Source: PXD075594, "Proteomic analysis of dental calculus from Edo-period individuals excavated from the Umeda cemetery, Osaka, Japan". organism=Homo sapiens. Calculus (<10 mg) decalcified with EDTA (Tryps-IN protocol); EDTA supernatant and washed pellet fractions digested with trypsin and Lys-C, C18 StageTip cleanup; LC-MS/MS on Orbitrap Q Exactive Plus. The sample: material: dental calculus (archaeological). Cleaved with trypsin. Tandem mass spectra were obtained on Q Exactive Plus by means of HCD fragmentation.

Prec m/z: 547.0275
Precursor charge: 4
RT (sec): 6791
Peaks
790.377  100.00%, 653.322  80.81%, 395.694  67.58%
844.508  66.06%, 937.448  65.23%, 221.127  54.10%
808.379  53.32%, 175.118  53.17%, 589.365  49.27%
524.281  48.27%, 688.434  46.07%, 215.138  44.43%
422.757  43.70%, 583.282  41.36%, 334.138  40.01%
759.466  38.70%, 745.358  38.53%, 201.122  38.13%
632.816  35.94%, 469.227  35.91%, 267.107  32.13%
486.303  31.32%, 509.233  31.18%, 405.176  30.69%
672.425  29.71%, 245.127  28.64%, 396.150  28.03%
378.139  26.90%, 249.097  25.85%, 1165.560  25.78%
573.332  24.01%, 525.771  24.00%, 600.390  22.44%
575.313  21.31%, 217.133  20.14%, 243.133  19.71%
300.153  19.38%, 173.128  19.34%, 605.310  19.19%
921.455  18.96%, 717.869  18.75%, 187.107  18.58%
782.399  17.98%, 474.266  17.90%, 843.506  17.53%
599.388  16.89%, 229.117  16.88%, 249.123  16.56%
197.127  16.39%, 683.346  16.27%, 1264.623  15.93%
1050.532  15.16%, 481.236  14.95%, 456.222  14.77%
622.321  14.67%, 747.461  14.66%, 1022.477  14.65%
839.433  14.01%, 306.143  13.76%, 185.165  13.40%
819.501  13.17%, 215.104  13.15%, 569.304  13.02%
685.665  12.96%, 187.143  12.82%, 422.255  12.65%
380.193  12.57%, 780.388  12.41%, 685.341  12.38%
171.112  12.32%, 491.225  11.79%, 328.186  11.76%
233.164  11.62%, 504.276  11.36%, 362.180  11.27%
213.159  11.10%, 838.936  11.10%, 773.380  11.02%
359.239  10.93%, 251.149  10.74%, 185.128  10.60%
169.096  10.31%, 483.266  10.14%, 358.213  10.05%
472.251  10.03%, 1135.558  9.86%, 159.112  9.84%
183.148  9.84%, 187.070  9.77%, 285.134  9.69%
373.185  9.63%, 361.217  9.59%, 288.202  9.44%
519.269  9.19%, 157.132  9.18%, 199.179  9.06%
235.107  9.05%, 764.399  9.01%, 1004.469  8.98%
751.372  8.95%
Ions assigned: 175.118 is y1 +R, 361.217 is y3 +SV, 524.281 is y4 +Y, 653.322 is y5 +Q[Deamidated], 790.377 is y6 +H, 395.694 is y6(2+), 937.448 is y7 +F, 469.227 is y7(2+), 1050.532 is y8 +I, 525.771 is y8(2+), 1165.560 is y9 +N[Deamidated], 583.282 is y9(2+), 1264.623 is y10 +V, 632.816 is y10(2+), 717.869 is y12(2+) +GI, 838.936 is y14(2+) +LE, 605.310 is y15(3+) +H, 243.133 is b2 +LE, 509.233 is b4 +EH, 622.321 is b5 +L, 808.379 is b7 +EG, 921.455 is b8 +I, 1135.558 is b10 +VN[Deamidated], 773.380 is y13-H2O(2+), 491.225 is b4-H2O, 215.138 is a2, 481.236 is a4, 780.388 is a7, 300.153 is int(LEG), 328.186 is int(IVN[Deamidated]), 362.180 is int(EHL-H2O), 378.139 is int(EEH-H2O), 380.193 is int(EHL), 396.150 is int(EEH), 839.433 is y14(2+) M+1
Candidate peptides:
- LEEHLEGIVN[Deamidated]IFHQ[Deamidated]YSVR (confidence 0.99)
Modified residues: deamidation on N10 and deamidation on Q14 | Monoisotopic mass: 2184.0851 Da | Mass error: -1.9 ppm | Backbone bonds with an ion: 15 of 17 | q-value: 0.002 | Neutral mass: 2184.081 Da | Residues the ladder does not order: L1-E2, S16-V17